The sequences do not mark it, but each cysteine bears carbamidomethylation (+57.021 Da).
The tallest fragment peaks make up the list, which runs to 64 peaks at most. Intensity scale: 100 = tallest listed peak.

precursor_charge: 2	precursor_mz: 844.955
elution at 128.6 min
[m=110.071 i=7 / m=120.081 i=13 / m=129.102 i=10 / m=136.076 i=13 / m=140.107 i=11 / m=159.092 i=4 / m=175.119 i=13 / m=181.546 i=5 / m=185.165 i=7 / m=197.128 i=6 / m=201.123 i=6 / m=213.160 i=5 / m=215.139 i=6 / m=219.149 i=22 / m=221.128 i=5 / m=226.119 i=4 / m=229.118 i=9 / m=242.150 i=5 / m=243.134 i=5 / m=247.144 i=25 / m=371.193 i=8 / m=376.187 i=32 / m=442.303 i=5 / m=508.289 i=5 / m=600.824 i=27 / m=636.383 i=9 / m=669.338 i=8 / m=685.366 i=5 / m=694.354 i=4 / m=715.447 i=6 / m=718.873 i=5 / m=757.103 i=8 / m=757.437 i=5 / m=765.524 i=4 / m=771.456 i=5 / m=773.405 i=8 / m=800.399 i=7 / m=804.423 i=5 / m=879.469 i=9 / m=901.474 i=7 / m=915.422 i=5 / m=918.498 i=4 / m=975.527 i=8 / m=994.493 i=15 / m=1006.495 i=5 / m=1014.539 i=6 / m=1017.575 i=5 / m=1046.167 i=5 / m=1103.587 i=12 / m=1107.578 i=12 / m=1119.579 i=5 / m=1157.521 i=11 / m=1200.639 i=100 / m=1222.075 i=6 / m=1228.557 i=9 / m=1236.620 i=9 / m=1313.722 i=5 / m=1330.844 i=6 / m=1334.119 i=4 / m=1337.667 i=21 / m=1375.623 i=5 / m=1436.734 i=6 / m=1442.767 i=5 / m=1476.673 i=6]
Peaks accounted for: {"y(1)": 175.119, "y(6)": 715.447, "y(8)": 975.527, "y(10)": 1103.587, "y(11)": 1200.639, "y(11)++": 600.824, "y(12)": 1313.722, "y(13)": 1442.767, "b(2)": 247.144, "b(3)": 376.187, "a(2)": 219.149, "internal VT": 201.123, "internal EL-CO": 215.139, "internal PGA": 226.119, "internal VE": 229.118, "internal GK[Propionyl]": 242.150, "internal EL": 243.134, "Imm-F": 120.081}
Candidate peptides:
  FVELPGAEMGK[Propionyl]VTVR	0.85
Formula: C76H125N19O22S; Calculated monoisotopic mass: 1687.8967 Da; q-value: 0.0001; Order taken from the database: F1-V2, G6-A7, E8-M9, G10-V14

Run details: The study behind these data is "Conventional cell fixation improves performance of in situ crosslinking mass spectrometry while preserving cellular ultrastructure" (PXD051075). The study covers Escherichia coli and Homo sapiens. Recorded for this sample: strain: A549; material: cells; treatment: 4% formaldehyde fixation; dose: 1 mM labeling reagent; time: 30 min labeling; medium: Ham's F-12K with 10% FBS. Digestion of the proteins employed trypsin. Instrument and fragmentation method: Orbitrap Eclipse, HCD.